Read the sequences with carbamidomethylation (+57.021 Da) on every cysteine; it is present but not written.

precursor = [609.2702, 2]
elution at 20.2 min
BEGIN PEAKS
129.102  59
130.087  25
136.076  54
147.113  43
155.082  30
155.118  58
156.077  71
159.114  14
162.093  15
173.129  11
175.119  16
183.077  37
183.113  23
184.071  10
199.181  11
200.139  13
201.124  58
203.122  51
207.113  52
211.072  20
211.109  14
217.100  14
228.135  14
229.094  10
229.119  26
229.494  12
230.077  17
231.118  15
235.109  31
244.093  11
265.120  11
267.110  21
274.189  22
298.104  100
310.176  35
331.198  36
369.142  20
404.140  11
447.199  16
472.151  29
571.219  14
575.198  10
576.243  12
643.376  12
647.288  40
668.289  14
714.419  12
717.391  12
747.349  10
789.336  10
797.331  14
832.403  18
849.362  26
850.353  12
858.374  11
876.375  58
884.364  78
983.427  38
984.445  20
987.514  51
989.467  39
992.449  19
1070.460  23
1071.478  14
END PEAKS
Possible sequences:
1. FSVSENEDYK	near certain
Formula: C53H76N12O21 | Monoisotopic mass: 1216.5248 Da | Precursor mass error: +0.9 ppm | Explained intensity: 28% | Bonds covered: 7 of 9
Peak annotations: 147.11 -> y1 | 310.18 -> y2 | 668.29 -> y5 | 797.33 -> y6 | 884.36 -> y7 | 983.43 -> y8 | 1070.46 -> y9 | 235.11 -> b2 | 129.10 -> y1-H2O | 130.09 -> y1-NH3 | 217.10 -> b2-H2O | 207.11 -> a2 | 136.08 -> imm Y

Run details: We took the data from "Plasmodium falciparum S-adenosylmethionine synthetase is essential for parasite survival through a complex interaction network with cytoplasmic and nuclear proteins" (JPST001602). Sample conditions: organism: Plasmodium falciparum; strain: NF54; extract: streptavidin pull-down of biotinylated proteins; method: nanoLC-MS/MS Orbitrap Exploris 480 DDA positive mode. Proteins were proteolysed with trypsin. The peptide ions were fragmented by HCD.